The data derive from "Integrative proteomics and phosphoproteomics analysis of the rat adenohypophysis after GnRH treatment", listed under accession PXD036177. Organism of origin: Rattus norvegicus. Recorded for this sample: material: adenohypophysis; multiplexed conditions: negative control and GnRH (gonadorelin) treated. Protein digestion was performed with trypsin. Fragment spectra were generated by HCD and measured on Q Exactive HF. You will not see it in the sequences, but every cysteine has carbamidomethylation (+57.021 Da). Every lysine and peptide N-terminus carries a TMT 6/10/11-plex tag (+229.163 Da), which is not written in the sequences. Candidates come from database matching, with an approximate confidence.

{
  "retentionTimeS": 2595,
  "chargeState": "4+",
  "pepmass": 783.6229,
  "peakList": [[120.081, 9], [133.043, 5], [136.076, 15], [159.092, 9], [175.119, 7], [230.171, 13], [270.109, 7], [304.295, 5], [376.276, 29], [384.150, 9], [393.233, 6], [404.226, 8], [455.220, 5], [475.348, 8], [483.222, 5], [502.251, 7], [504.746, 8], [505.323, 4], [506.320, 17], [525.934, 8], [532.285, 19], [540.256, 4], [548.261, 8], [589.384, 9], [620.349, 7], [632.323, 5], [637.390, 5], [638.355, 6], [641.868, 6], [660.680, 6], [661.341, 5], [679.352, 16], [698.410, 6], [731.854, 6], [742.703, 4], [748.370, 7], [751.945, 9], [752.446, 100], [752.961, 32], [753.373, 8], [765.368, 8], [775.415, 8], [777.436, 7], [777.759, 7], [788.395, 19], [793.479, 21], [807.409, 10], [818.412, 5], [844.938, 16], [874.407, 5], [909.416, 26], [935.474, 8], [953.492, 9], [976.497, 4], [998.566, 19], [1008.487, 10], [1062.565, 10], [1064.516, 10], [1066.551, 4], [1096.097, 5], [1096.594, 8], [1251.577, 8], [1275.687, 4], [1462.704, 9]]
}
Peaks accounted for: 909.416 b(7)+, 532.285 y(6)+, 679.352 y(7)+, 230.171 intact tag, 1008.487 b(8)+, 1064.516 y(10)+, 807.409 y(8)+, 120.081 imm F, 1462.704 y(14)+, 935.474 y(9)+, 1251.577 b(11)-H2O+, 404.226 y(4)+, 765.368 b(5)+, 175.119 y(1)+, 731.854 y(14)++, 661.341 y(7)-H2O+, 632.323 b(4)-H2O+
Possible identities:
1. GESFDSGVSSSIGTEPDSVEQQFGAGATR (0.90)
Chemical formula: C128[13C]4H204N35[15N]O52
Calculated mass: 3130.4530 Da
Precursor error: +3.0 ppm
Bond coverage: 11 of 28
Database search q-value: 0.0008
Protein: Zinc finger and BTB domain containing 20 (Zbtb20, D4A1U1)
Protein's organism: Rattus norvegicus
Neutral mass: 3130.462 Da